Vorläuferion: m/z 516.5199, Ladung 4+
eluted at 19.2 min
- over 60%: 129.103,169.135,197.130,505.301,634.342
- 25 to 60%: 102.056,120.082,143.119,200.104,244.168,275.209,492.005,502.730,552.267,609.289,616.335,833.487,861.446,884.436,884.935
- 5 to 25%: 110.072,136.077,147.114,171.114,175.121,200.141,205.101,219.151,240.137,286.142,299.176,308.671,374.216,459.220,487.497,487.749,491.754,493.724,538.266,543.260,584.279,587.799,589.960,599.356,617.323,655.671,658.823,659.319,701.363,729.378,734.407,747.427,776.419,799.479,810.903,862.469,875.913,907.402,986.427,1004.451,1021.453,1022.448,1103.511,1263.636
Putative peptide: VPVFYGHSESVNIETEKK (prob. 99%)
Elemental formula: C93H143N23O30; Precursor mass error: +6.5 ppm; Matched intensity: 59%; Source protein: Aspartate-semialdehyde dehydrogenase (asd, A0A4P6HNH1); Order taken from the database: G6-H7, S8-S10, V11-N12, T15-E16
Matched peaks: 102.056 [immonium E], 110.072 [immonium H], 120.082 [immonium F], 129.103 [y1-H2O], 136.077 [immonium Y], 147.114 [y1], 169.135 [a2], 197.130 [b2], 275.209 [y2], 308.671 [y5-H2O 2+], 374.216 [y6 2+], 491.754 [y17 4+], 492.005 [y17 4+ isotope], 505.301 [y4], 543.260 [b10-H2O 2+], 552.267 [b10 2+], 589.960 [y15 3+], 616.335 [y5-H2O], 617.323 [y5-NH3], 634.342 [y5], 658.823 [b12 2+], 659.319 [b12 2+ isotope], 729.378 [y13 2+], 747.427 [y6], 810.903 [y14 2+], 875.913 [y15-NH3 2+], 884.436 [y15 2+], 884.935 [y15 2+ isotope], 1103.511 [b10], 1263.636 [y11]

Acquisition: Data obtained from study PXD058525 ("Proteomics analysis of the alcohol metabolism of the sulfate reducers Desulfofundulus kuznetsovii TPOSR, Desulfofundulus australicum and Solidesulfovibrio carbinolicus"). Sample details: material: cells; genotype: wild type; treatment: electron donor: ethanol; dose: 20 mM; medium: sulfate basal medium with cobalt and vitamin B12; time: mid-exponential phase. Proteins were digested with trypsin. Acquired on Orbitrap Exploris 480 with HCD.